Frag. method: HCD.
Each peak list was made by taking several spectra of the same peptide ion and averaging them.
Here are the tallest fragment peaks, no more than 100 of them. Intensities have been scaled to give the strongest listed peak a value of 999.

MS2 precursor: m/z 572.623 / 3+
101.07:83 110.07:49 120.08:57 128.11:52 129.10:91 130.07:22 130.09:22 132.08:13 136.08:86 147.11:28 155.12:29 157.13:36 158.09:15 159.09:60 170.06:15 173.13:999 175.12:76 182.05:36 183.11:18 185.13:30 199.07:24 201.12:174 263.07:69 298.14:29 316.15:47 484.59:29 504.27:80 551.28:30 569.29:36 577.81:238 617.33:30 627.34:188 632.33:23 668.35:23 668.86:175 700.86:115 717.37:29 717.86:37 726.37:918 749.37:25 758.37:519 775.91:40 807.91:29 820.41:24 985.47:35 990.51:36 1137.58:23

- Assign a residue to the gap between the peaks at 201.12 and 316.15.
  gap=115.03; residue=aspartate (D); residue mass=115.03

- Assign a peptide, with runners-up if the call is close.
  TVDM(+15.99)VFGLYRQNTR
Conf.: 99%
Alternatives: none in contention

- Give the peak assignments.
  {"immonium Q": 101.07, "immonium F": 120.08, "immonium Y": 136.08, "y1-NH3": 158.09, "a2": 173.13, "y1": 175.12, "b2-H2O": 183.11, "b2": 201.12, "internal DM(+15.99)": 263.07, "b3-H2O": 298.14, "b3": 316.15, "y8²⁺": 504.27, "precursor-CH4SO³⁺": 551.28, "y9²⁺": 577.81, "y10²⁺": 627.34, "y11-CH4SO²⁺": 668.86, "y11²⁺": 700.86, "y12-CH4SO²⁺": 726.37, "y12-H2O²⁺": 749.37, "y12²⁺": 758.37, "y13-CH4SO²⁺": 775.91, "y13²⁺": 807.91, "y6-NH3": 820.41, "y8-NH3": 990.51, "y9-NH3": 1137.58}

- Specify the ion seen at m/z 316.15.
  That's b3 at m/z 316.15, in other words the first 3 residues (TVD), charge 1+.

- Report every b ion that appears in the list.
  b2 and b3.

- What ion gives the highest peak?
  m/z: 173.13 | Ion: a2 | Description: the first 2 residues (TV), charge 1+, minus CO

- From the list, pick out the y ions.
  y1, y8, y9, y10, y11, y12 and y13.